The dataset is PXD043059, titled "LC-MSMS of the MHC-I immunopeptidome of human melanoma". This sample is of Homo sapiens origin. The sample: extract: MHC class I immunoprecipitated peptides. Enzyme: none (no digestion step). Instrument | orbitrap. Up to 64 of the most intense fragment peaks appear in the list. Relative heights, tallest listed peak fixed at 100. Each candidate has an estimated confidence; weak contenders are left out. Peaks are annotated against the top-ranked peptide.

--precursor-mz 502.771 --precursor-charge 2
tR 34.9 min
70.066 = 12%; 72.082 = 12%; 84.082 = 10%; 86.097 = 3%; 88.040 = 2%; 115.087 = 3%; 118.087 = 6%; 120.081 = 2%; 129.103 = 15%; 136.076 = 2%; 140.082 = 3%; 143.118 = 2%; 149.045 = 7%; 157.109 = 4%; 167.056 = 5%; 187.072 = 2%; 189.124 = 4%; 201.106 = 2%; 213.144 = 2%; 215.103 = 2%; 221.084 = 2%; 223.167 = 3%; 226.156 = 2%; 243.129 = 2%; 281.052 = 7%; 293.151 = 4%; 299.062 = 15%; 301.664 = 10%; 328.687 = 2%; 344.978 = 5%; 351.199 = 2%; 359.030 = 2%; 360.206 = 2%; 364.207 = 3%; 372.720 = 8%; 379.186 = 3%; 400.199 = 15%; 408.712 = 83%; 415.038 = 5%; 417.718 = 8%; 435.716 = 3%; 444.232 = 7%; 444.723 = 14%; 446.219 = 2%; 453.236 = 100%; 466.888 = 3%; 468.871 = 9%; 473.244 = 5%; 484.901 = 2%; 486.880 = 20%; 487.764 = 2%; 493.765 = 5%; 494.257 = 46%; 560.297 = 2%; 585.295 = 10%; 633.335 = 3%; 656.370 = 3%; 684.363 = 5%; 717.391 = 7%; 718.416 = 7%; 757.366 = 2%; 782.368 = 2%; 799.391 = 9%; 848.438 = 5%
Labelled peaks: 118.087 y1, 189.124 y2, 717.391 y7, 848.438 y8, 446.219 b4, 301.664 b5 2+, 351.199 b6 2+, 408.712 b7 2+, 444.232 b8 2+, 585.295 b5-NH3, 293.151 b5-NH3 2+, 684.363 b6-NH3, 799.391 b7-NH3, 400.199 b7-NH3 2+, 435.716 b8-NH3 2+, 493.765 p-H2O 2+, 494.257 p-NH3 2+, 187.072 DA internal, 215.103 VD internal, 72.082 Imm-V, 88.040 Imm-D
Call: RMASRVDAV, probability 50% / RMSARVDAV, probability 40%
More than one sequence is compatible with the scan.
Observed mass: 1003.527 Da